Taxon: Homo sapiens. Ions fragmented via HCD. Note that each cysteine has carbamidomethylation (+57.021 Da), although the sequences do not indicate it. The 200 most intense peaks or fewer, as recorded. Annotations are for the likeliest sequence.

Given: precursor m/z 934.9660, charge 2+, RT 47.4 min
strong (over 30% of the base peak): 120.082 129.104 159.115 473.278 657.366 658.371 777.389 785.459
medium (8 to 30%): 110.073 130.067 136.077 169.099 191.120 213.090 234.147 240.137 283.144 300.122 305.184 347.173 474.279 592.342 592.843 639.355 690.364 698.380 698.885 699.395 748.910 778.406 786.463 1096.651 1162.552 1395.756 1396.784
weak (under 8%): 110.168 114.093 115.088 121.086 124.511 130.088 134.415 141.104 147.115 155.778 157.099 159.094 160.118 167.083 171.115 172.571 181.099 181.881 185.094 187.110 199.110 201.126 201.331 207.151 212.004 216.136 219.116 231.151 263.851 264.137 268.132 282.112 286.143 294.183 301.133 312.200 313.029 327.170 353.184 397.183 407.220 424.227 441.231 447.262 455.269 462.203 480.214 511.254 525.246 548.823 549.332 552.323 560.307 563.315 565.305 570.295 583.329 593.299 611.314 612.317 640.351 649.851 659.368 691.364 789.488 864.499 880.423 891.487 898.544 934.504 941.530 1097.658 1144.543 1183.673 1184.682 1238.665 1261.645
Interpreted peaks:
* 147.115 = y1 +K
* 234.147 = y2 +S
* 305.184 = y3 +A
* 473.278 = y5 +PA
* 560.307 = y6 +S
* 657.366 = y7 +P
* 785.459 = y8 +K
* 898.544 = y9 +I
* 1096.651 = y11 +PT
* 548.823 = y11++
* 1183.673 = y12 +S
* 592.342 = y12++
* 649.851 = y13++ +D
* 1395.756 = y14 +P
* 698.380 = y14++
* 748.910 = y15++ +T
* 129.104 = y1-H2O
* 130.088 = y1-NH3
* 216.136 = y2-H2O
* 455.269 = y5-H2O
* 639.355 = y7-H2O
* 583.329 = y12-H2O++
* 240.137 = int. PAA
* 268.132 = int. SPT-H2O
* 282.112 = int. PDS-H2O
* 286.143 = int. SPT
* 300.122 = int. PDS
* 327.170 = int. SPAA
* 353.184 = int. PSPA
* 511.254 = int. PSPAAS
* 159.094 = imm(W)
* 474.279 = y5 13C
* 592.843 = y12++ 13C
* 658.371 = y7 13C
* 698.885 = y14++ 13C
* 786.463 = y8 13C
* 1097.658 = y11 13C
* 1184.682 = y12 13C
Top hit: AN[Deamidated]WTPDSPTIKPSPAASK
Reliability: 80%
Other possibilities: ANWTPDSPTIKPSPAASK picked at isotope +1 (10%)
Either deamidation, or the instrument picked a heavier isotope.
Observed mass: 1867.917 Da